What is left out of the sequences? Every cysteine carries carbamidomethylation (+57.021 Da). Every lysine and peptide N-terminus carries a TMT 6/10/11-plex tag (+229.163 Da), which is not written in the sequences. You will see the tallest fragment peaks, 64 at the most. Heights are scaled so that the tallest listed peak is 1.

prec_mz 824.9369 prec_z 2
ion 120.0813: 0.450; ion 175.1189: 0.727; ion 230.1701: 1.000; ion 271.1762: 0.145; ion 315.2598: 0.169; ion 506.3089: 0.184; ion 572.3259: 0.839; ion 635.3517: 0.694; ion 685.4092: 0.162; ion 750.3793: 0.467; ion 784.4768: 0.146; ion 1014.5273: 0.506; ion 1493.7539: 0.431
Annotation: 175.1189 [y1] | 506.3089 [y4] | 635.3517 [y5] | 750.3793 [y6] | 572.3259 [b3] | 685.4092 [b4] | 784.4768 [b5] | 1014.5273 [b7] | 271.1762 [y2-NH3] | 315.2598 [a1] | 120.0813 [imm F] | 230.1701 [whole tag]
Proposed sequence: LNDLVDDEAFIR [almost certain, 99%]
Error: -4.8 ppm; Intensity explained: 93%; Protein match: Glycogen phosphorylase, liver form isoform X2 (pygl, A0AC58H0W7); Residues: 531-542

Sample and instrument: The material is from Danio rerio. Zebrafish were exposed for 21 days to the aromatase inhibitor fadrozole at 0, 0.1, 1 and 10 µg/L in a fish short-term reproduction assay to link aromatase inhibition with reproductive effects. Liver and gonad proteomes of each sex were quantified by TMT-6plex, with the dose groups and replicates pooled into one multiplexed run per tissue. Sample details: material: liver; time: 21 days exposure. Cleaved with trypsin. These spectra were measured on Q Exactive.